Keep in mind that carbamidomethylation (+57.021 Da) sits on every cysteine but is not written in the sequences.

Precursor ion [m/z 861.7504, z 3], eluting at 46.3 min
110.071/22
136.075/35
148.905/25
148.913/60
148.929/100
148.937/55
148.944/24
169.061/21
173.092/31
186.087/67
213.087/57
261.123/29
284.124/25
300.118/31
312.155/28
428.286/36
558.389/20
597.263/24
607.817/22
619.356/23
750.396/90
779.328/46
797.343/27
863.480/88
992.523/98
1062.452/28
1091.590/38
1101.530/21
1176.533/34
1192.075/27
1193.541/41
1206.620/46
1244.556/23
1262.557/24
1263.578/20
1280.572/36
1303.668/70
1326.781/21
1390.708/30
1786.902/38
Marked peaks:
619.356  y5
750.396  y6 +M
863.480  y7 +L
992.523  y8 +E
1091.590  y9 +V
1206.620  y10 +D
1303.668  y11 +P
1390.708  y12 +S
1786.902  y16
1192.075  y22++
797.343  b8
1193.541  b12
1280.572  b13 +S
284.124  b3-H2O
779.328  b8-H2O
1062.452  b11-H2O
1262.557  b13-H2O
173.092  a2
213.087  internal-PD
261.123  internal-PY
300.118  internal-SPD
312.155  internal-PDV
110.071  H immonium
136.075  Y immonium
Interpretation: EATTDAAHPEGISPDVELMRPYIA, 0.90
Modifications: none
Monoisotopic mass: 2582.2323 Da
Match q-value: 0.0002
Order not fixed by the main ion series: E1-A2, T3-H8, P9-I12, R20-A24

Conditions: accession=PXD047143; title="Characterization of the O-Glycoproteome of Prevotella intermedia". Organism(s): Prevotella intermedia ATCC 25611 = DSM 20706. Sample details: strain: ATCC 25611. Cleavage enzyme: trypsin. The mass spectrometer was Orbitrap Fusion Lumos.